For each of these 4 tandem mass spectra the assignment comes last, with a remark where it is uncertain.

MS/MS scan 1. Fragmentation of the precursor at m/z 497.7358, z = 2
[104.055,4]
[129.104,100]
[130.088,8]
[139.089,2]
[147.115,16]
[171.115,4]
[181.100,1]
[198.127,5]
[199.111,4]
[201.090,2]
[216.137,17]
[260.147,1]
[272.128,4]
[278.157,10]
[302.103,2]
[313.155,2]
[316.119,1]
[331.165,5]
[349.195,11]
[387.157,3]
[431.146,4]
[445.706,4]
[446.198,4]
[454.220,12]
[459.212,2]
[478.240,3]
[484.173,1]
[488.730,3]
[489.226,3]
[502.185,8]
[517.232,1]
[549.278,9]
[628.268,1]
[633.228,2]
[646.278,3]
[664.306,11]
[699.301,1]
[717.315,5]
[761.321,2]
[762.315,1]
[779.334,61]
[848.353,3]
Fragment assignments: 147.115 y1; 278.157 y2; 349.195 y3; 478.240 y4; 549.278 y5; 664.306 y6; 779.334 y7; 454.220 y8(2+); 216.137 b2; 331.165 b3; 446.198 b4; 517.232 b5; 646.278 b6; 717.315 b7; 848.353 b8; 129.104 y1-H2O; 130.088 y1-NH3; 260.147 y2-H2O; 761.321 y7-H2O; 762.315 y7-NH3; 445.706 y8-NH3(2+); 198.127 b2-H2O; 199.111 b2-NH3; 313.155 b3-H2O; 628.268 b6-H2O; 699.301 b7-H2O; 488.730 p-H2O(2+); 489.226 p-NH3(2+); 201.090 int AE; 272.128 int AEA; 302.103 int DDA; 316.119 int DAE; 387.157 int DAEA; 431.146 int DDAE; 104.055 immonium M
Likeliest peptide: SKDDAEAMK
Match probability: 99%
Modified residues: none | Molecular formula: C39H67N11O17S | Observed mass: 993.457 Da

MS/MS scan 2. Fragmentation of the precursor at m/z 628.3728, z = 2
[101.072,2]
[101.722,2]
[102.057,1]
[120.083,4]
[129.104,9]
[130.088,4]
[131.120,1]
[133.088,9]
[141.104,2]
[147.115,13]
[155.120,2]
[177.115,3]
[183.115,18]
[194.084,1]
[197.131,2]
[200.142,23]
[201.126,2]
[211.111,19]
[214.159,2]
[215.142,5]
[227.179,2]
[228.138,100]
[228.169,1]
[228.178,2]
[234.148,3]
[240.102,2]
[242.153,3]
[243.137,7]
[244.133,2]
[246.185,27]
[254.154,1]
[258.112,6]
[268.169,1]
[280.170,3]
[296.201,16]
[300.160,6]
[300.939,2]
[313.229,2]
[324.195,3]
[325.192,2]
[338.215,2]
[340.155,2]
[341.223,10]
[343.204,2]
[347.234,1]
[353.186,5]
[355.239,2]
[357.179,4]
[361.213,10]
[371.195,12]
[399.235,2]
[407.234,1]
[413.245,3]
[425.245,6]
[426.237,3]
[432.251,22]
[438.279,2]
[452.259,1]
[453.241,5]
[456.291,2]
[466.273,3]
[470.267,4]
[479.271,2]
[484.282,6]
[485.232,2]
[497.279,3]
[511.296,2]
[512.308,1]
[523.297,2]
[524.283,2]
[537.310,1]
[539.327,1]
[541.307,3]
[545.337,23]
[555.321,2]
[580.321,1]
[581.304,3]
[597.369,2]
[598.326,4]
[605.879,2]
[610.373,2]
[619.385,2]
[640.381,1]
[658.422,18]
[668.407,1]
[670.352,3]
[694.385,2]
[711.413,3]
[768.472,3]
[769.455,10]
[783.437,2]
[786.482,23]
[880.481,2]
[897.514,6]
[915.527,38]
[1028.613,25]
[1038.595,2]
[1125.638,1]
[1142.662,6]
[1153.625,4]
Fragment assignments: 147.115 y1; 246.185 y2; 361.213 y3; 432.251 y4; 545.337 y5; 658.422 y6; 786.482 y7; 915.527 y8; 1028.613 y9; 1142.662 y10; 228.138 b2; 341.223 b3; 470.267 b4; 598.326 b5; 711.413 b6; 129.104 y1-H2O; 130.088 y1-NH3; 343.204 y3-H2O; 768.472 y7-H2O; 769.455 y7-NH3; 897.514 y8-H2O; 1125.638 y10-NH3; 211.111 b2-NH3; 324.195 b3-NH3; 452.259 b4-H2O; 453.241 b4-NH3; 580.321 b5-H2O; 581.304 b5-NH3; 694.385 b6-NH3; 200.142 a2; 313.229 a3; 214.159 int QI-CO; 215.142 int IE-CO; 227.179 int II; 240.102 int EQ-H2O; 242.153 int QI; 243.137 int IE; 258.112 int EQ; 300.160 int IAD; 353.186 int IEQ-H2O; 355.239 int QII; 357.179 int NIE; 371.195 int IEQ; 413.245 int IIAD; 484.282 int IEQI; 101.072 immonium Q; 102.057 immonium E
Likeliest peptide: LNIEQIIADVK
Match probability: 99%
Modified residues: none | Molecular formula: C56H98N14O18 | Observed mass: 1254.731 Da

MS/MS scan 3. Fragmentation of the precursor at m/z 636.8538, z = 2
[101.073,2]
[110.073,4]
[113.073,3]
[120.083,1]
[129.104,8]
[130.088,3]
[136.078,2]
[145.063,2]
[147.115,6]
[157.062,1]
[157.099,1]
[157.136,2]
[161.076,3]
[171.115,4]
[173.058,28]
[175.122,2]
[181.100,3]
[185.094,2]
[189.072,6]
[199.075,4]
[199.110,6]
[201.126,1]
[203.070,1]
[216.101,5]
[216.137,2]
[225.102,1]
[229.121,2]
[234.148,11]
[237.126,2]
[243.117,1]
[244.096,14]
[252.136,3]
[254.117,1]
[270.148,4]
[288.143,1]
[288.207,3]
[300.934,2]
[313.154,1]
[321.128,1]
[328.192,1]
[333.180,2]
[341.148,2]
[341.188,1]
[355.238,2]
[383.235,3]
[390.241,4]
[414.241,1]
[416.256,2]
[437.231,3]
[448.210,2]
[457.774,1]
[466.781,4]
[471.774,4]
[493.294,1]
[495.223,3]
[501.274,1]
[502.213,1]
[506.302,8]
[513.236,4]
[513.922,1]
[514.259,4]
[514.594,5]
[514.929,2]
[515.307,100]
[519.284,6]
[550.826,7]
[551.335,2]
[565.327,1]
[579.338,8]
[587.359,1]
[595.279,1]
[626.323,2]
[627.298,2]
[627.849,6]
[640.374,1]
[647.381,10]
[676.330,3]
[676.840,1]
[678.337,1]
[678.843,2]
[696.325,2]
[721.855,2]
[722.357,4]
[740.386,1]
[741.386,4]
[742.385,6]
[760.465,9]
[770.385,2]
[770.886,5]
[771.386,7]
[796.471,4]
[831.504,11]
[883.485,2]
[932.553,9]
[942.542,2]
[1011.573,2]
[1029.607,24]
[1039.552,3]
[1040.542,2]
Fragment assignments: 147.115 y1; 234.148 y2; 390.241 y4; 519.284 y5; 647.381 y6; 760.465 y7; 831.504 y8; 416.256 y8(2+); 932.553 y9; 466.781 y9(2+); 1029.607 y10; 515.307 y10(2+); 550.826 y11(2+); 579.338 y12(2+); 173.058 b2; 244.096 b3; 341.148 b4; 513.236 b6; 626.323 b7; 1039.552 b11; 129.104 y1-H2O; 130.088 y1-NH3; 216.137 y2-H2O; 501.274 y5-H2O; 457.774 y9-H2O(2+); 506.302 y10-H2O(2+); 495.223 b6-H2O; 145.063 a2; 216.101 a3; 313.154 a4; 627.849 p-H2O(2+); 157.099 int GV; 171.115 int PT-CO; 181.100 int PT-H2O; 199.110 int PT; 252.136 int APT-H2O; 270.148 int APT; 341.188 int APTA; 383.235 int PTAI; 414.241 int KEGV; 640.374 int PTAIKE
Likeliest peptide: DGAPTAIKEGVSK
Match probability: 50%
Could also be: DGAPTALKEGVSK (prob. 50%)
Observed mass: 1271.693 Da

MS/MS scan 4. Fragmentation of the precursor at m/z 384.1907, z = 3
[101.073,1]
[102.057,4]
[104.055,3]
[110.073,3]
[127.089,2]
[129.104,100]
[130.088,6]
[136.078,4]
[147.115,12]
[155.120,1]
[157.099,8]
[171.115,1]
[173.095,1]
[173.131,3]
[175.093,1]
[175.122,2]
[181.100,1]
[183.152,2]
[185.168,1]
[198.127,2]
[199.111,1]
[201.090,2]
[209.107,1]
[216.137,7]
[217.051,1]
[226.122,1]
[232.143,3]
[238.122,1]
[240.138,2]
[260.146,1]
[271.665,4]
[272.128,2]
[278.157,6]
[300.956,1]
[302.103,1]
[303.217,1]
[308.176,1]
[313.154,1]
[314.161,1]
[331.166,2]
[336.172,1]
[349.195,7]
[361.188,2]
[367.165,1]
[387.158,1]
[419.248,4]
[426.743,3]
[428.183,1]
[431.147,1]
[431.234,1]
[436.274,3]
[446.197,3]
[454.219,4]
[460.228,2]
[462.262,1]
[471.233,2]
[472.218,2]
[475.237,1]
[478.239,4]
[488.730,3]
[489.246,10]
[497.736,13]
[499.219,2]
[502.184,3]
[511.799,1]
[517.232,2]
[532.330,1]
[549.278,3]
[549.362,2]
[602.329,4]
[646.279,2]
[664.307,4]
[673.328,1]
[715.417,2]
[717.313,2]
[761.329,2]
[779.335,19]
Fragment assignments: 147.115 y1; 278.157 y2; 349.195 y3; 478.239 y4; 549.278 y5; 664.307 y6; 779.335 y7; 454.219 y8(2+); 497.736 y9(2+); 157.099 b2; 673.328 b7; 130.088 y1-NH3; 260.146 y2-H2O; 460.228 y4-H2O; 761.329 y7-H2O; 488.730 y9-H2O(2+); 226.122 b3-H2O; 129.104 a2; 216.137 a3; 173.095 int AE-CO; 201.090 int AE; 272.128 int AEA; 302.103 int DDA; 313.154 int SKD-H2O; 331.166 int SKD; 387.158 int DAEA; 431.147 int DDAE; 446.197 int SKDD; 102.057 immonium E; 104.055 immonium M
Likeliest peptide: GVSKDDAEAMK
Match probability: 99%
Modified residues: none | Molecular formula: C46H79N13O19S | Observed mass: 1149.550 Da

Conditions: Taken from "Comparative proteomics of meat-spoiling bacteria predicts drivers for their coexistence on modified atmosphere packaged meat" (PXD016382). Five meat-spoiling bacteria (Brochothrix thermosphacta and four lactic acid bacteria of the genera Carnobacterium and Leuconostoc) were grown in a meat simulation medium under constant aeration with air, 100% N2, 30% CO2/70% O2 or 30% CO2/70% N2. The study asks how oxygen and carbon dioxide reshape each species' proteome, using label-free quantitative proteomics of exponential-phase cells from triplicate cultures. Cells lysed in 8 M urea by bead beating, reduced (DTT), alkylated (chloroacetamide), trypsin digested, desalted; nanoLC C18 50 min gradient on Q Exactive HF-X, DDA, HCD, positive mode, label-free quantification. The peptides come from proteins digested with trypsin. The spectra come from Q Exactive HF-X, and fragmentation was by HCD.